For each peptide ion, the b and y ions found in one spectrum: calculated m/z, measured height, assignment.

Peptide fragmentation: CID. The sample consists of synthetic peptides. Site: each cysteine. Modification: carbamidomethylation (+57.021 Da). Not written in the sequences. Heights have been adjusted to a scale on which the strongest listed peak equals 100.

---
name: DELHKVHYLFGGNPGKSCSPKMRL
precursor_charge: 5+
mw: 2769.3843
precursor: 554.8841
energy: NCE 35
mz_array: [637.9904,420.8899,489.7466,583.6360,755.8755,630.8312,511.7563,545.9413,744.8741,818.4083,582.3048,496.9185,430.2247,698.8541,245.0768,568.2984,641.8326,716.3634,716.6996,683.6768,644.3912,670.3433,495.2198,623.3148,759.3979,832.9126,859.4421,446.2306,722.3832,731.4233,447.2313,874.9504,978.4860,419.2435,322.6992,458.9042,536.6037,687.8527,504.2528,358.1609,627.3198,366.2153,709.6741,891.4539,742.0250,680.6634,466.2385,248.1135,956.4821,379.2014,244.4793,1135.5895,805.0842,1022.5054,288.2030,388.5390,428.2242,215.4686,885.7931,312.1610,208.4431,287.1522,784.7233,274.1729,804.4019,880.4372,210.1254,241.4659,828.4034,297.8228,183.1177,1260.6552,940.4761,1106.5809,1138.5931,1074.5457,1020.4915,1112.5338,1282.6578,1510.7438,553.7941,1339.6793,1163.6024]
intensity_array: [100,91,73,64,55,47,39,37,32,32,27,25,22,17,15,12,12,11,11,10,9,9,9,8,8,8,6,6,6,5,5,5,4,4,4,4,4,3,3,3,2,2,2,2,2,2,2,2,2,1,1,1,1,1,1,1,1,1,1,1,1,1,1,1,1,1,1,1,1,1,1,1,1,1,1,1,1,1,1,1,1,1,1]
assignment: ["y17+++","y11+++","y8++","y16+++","b13++","y11++","b8++","y15+++","y14++","y15++","y10++","y14+++","b7++","b12++","b2","b9++","b10++","y13++","y19+++","y18+++","y5","b11++","b4","b5","y20+++","b15++","b7","y7++","b6","y6","b11+++","y16++","y8","y3","y5++","y12+++","b14+++","y12++","b13+++","b3","b17+++","y6++","b19+++","y7","b20+++","b18+++","b12+++","b4++","y17++","b9+++","y6+++","b9","y21+++","b8","y2","y10+++","b10+++","y5+++","y23+++","b5++","b5+++","b7+++","b21+++","y4++","b14++","b23+++","y3++","b6+++","b22+++","y7+++","y4+++","y11","b17++","y9","y20++","y19++","b18++","b20++","b10","b13","y9++","b11","y10"]

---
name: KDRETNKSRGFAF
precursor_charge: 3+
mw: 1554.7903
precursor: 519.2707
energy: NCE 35
mz_array: [695.8629,714.3549,684.3464,812.4413,436.7329,656.8415,660.3444,166.0863,406.7243,744.3635,529.2729,441.2133,558.2994,237.1234,372.6854,244.1292,872.4584,597.3143,480.2489,463.7458,630.3206,400.2303,578.7909,384.1918,299.1608,926.4843,265.1401,1027.5320,1156.5746,1115.5916,959.4905]
intensity_array: [100,35,32,26,25,24,19,16,10,9,7,7,5,5,4,4,4,4,3,3,3,2,2,1,1,1,1,1,1,1,1]
assignment: ["b12++","y12++","y6","y7","b7++","y11++","b11++","y1","y7++","b6","b4","y4","b9++","y2","b6++","b2","b7","y5","b8++","y8++","b5","b3","y10++","y3","y5++","y8","b4++","y9","y10","b9","b8"]

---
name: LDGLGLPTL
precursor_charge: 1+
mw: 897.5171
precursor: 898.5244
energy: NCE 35
mz_array: [569.3293,330.2024,767.4298,456.2453,670.4134,399.2238,500.3079,443.2864,785.4404,666.3821,613.3920,286.1397]
intensity_array: [100,28,24,23,11,5,5,4,4,3,3,2]
assignment: ["b6","y3","b8","b5","y7","b4","y5","y4","y8","b7","y6","b3"]

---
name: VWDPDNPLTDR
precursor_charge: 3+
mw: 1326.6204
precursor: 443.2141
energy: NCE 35
mz_array: [727.3046,286.1550,301.1689,401.1819,521.7437,613.2617,504.2776,391.1936,601.3304,358.1903,464.2302,415.7038,498.2347,175.1190,290.1459,824.3574,252.6425,715.3734,145.5766,937.4414,927.4531,196.1004,830.4003]
intensity_array: [100,76,58,48,44,44,35,32,20,16,11,9,7,6,5,3,1,1,1,1,1,1,1]
assignment: ["b6","b2","y5++","b3","y9++","b5","y4","y3","y5","y6++","y8++","y7++","b4","y1","y2","b7","y4++","y6","y2++","b8","y8","y3++","y7"]

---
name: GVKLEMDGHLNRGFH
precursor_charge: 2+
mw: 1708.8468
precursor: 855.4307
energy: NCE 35
mz_array: [777.8959,937.4751,773.3862,1183.5425,743.3947,630.3107,713.3383,1554.7845,1052.5021,1312.5851,1080.5507,967.4666,398.2762,880.4537,527.3188,658.3593,1350.6947,1425.6692,704.3617,1194.5936,516.2678,830.4077,360.1666,826.9199,656.7962,1407.7162,675.8510,303.1452,592.2749,469.2412,285.1921,526.7546,484.2369,387.1967,1553.7642]
intensity_array: [100,95,52,19,18,17,17,15,15,13,13,11,8,8,8,6,6,6,5,5,4,4,3,3,3,3,3,2,1,1,1,1,1,1,1]
assignment: ["b14++","y8","b7","y10","y6","y5","y12++","b14","y9","y11","b10","b9","b4","y7","b5","b6","b12","y12","b13++","b11","y4","b8","y3","y14++","y11++","b13","b12++","y2","y10++","y8++","b3","y9++","b9++","b7++","y13"]

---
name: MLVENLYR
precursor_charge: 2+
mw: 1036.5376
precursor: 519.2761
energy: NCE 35
mz_array: [793.4203,694.3519,245.1318,565.3093,338.1823,344.2002,397.2138,906.5043,473.2428,700.3698,451.2664,453.7558,863.4332,175.1190,587.2858,283.1583,347.6796]
intensity_array: [100,45,34,17,15,12,11,9,7,5,5,5,3,2,2,1,1]
assignment: ["y6","y5","b2","y4","y2","b3","y6++","y7","b4","b6","y3","y7++","b7","y1","b5","y4++","y5++"]

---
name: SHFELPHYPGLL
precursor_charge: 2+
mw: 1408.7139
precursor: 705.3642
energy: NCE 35
mz_array: [639.8170,1011.4683,796.4352,1185.6302,399.2602,614.2933,225.0982,501.2092,1038.5619,562.3235,909.5193,372.1666,848.4050,661.8482,583.2749,554.7642,506.2378,245.1860,1165.5425,593.3188,1278.6266,424.7061,356.1767,711.3461,699.3824,1108.5210,302.2074,350.1949,1322.6892]
intensity_array: [100,56,45,39,38,37,18,18,17,15,14,14,13,12,12,5,4,3,2,2,1,1,1,1,1,1,1,1,1]
assignment: ["b11++","b8","y7","y10","y4","b5","b2","b4","y9","y5","y8","b3","b7","y11++","b10++","b9++","b8++","y2","b10","y10++","b11","b7++","b6++","b6","y6","b9","y3","y6++","y11"]